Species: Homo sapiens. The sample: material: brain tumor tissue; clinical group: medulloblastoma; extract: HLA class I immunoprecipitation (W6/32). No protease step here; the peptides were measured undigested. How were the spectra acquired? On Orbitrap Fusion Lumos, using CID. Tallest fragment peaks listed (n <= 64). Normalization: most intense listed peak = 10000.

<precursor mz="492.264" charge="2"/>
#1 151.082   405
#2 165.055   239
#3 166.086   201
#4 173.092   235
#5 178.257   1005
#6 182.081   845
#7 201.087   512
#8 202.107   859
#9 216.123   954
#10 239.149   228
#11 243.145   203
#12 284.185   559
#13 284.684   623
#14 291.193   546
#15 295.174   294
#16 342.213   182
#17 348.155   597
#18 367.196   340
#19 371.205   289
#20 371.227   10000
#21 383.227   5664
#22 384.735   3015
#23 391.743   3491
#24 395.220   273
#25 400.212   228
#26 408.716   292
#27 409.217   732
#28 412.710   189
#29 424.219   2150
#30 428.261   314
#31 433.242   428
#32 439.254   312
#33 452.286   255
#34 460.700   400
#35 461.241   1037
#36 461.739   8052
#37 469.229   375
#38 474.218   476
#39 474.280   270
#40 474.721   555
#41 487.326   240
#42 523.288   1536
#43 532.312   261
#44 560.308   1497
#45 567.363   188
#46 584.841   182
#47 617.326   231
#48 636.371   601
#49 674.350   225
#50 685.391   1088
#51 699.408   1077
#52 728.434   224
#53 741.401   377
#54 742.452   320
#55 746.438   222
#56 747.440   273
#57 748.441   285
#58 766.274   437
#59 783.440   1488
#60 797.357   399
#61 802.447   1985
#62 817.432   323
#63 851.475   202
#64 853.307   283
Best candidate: AEFIVGGKY (confidence 0.99)
PTMs: none; Explained intensity: 23%; Bonds covered: 7 of 8; Taxon: Homo sapiens; Precursor neutral mass: 982.513 Da; Stretches of unproven order: A1-E2
Assigned peaks: y4 424.219; b8 802.447; y5 523.288; b5 560.308; y7 783.440; b4 461.241; y1 182.081; y6 636.371; b3 348.155; b2 201.087; a4 433.242; y3 367.196; a5 532.312; a2 173.092; b6 617.326; b7 674.350; GGK internal 243.145; VGGK internal 342.213